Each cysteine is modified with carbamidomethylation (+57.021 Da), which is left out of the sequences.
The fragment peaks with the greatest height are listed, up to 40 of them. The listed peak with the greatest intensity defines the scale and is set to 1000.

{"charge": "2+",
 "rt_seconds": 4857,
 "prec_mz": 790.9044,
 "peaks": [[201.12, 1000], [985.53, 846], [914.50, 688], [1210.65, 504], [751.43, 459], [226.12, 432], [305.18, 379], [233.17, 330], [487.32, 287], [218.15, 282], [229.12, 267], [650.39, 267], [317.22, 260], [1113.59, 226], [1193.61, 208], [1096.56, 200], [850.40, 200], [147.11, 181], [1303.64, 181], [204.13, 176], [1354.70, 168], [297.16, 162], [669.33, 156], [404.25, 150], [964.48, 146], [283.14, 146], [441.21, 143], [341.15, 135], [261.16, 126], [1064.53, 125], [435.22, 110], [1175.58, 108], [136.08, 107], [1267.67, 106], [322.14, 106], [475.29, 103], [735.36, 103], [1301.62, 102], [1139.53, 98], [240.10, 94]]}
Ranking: {"FLQQTLDEMAVTGK": "99%"}
Modifications: none
Formula: C69H113N17O23S
Theoretical neutral mass: 1579.7916 Da
Mass error: +1.7 ppm
Share of listed intensity explained: 19%
Bond coverage: 9 of 13
Protein: Letm1 RBD domain-containing protein (g.16804, A0A1B6F424)
Protein positions: 73-86
Precursor neutral mass: 1579.794 Da
Residues the ladder does not order: F1-L2, T5-L6, E8-M9
Annotation:
* 147.11 = y1
* 204.13 = y2
* 305.18 = y3
* 404.25 = y4
* 475.29 = y5
* 735.36 = y7
* 850.40 = y8
* 1064.53 = y10
* 261.16 = b2
* 233.17 = a2

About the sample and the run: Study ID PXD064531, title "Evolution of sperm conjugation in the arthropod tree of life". enzyme=trypsin. Analysis was carried out on Orbitrap Fusion Lumos.